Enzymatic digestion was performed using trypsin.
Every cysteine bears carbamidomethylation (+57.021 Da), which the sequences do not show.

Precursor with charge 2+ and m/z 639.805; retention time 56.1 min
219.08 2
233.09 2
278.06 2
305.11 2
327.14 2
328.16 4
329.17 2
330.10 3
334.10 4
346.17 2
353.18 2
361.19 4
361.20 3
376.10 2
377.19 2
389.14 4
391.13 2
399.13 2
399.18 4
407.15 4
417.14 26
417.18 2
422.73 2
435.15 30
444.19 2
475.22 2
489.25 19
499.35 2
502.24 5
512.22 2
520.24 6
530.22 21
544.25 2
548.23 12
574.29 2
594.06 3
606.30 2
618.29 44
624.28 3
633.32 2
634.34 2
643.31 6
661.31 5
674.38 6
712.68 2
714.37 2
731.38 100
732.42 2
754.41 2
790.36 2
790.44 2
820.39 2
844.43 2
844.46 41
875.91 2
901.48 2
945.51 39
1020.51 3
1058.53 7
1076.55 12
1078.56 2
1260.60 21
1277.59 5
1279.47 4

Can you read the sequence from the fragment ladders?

The neutral mass of the precursor (m/z 639.805, 2+) is 1277.595 Da.

Starting from water plus a proton (19.018), the y series reads from the C-terminus:
y2 361.19: +342.17 = a gap, perhaps R + W
y3 489.25: +128.06 = Q
y4 618.29: +129.04 = E
y5 731.38: +113.09 = L/I
y6 844.46: +113.08 = L/I
y7 945.51: +101.05 = T
y8 1076.55: +131.04 = M
Step from the last y ion to MH+: 202.05 = a gap, perhaps D + S

From the N-terminus, the b series, with one proton (1.007) as its origin:
b? 334.10: +333.09 = a stretch that the mass alone does not identify
b? 435.15: +101.05 = T
b? 548.23: +113.08 = L/I
b? 661.31: +113.08 = L/I
b? 790.36: +129.05 = E
From the end of the b ladder to the whole peptide (MH+, less water): 470.23 = a stretch that the mass alone does not identify

What the steps support is [gap 202.05]MTLLEQ[gap 342.17]; they leave the rest open. Any L could be I.

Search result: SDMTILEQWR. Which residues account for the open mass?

- SD: calculated 202.059, observed 202.05
- WR: calculated 342.180, observed 342.17
Its calculated mass is 1277.607 Da, and the precursor gives 1277.595.

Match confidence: 99%
Peak labels: 361.19 [y2]; 489.25 [y3]; 618.29 [y4]; 731.38 [y5]; 844.46 [y6]; 422.73 [y6(2+)]; 945.51 [y7]; 1076.55 [y8]; 334.10 [b3]; 435.15 [b4]; 548.23 [b5]; 661.31 [b6]; 790.36 [b7]; 714.37 [y5-17]; 1058.53 [y8-18]; 417.14 [b4-18]; 530.22 [b5-18]; 643.31 [b6-18]; 407.15 [a4]; 520.24 [a5]; 633.32 [a6]; 233.09 [MT internal]